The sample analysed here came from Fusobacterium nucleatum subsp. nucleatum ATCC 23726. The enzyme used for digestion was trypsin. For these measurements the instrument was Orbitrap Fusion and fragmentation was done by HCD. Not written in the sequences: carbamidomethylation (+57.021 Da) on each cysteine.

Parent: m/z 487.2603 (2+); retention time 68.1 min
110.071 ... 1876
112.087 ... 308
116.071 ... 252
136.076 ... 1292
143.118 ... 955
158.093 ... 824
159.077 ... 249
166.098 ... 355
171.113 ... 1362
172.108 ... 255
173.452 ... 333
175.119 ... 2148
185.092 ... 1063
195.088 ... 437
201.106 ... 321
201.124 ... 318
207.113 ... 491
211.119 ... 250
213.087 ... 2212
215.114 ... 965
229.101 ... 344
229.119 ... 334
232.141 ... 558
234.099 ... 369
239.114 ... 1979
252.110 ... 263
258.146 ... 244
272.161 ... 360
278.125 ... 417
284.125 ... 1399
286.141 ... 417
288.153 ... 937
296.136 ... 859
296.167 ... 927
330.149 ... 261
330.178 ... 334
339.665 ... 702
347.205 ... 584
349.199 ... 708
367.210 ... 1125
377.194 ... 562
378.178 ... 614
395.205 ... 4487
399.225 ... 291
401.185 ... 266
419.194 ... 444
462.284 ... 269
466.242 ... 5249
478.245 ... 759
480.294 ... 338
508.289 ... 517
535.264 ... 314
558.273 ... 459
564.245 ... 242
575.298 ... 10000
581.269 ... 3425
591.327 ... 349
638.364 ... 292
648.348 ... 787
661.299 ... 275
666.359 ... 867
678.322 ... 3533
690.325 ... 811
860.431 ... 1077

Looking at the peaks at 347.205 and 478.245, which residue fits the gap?
Delta = 131.040; match: methionine (M) (residue mass 131.040).

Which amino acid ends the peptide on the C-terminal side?
Arginine, i.e. R.

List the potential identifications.
LGLDPMTAR (very high, 99%)

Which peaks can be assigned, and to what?
575.298 [y5], 175.119 [y1], 171.113 [b2], 860.431 [y8], 143.118 [a2], 288.153 [y5++], 158.093 [y1-NH3], 690.325 [y6], 478.245 [y4], 347.205 [y3], 558.273 [y5-NH3], 286.141 [GLD internal], 330.178 [y3-NH3], 112.087 [immonium R-NH3], 399.225 [b4], 401.185 [PMTA internal], 330.149 [PMT internal]

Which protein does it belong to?
Riboflavin biosynthesis protein RibBA (ribA, D5RAX5), residues 67 to 75.

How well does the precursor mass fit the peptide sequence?
The error is -0.2 ppm relative to the theoretical m/z of 487.2604.

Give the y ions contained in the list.
y1, y3, y4, y5, y6 and y8.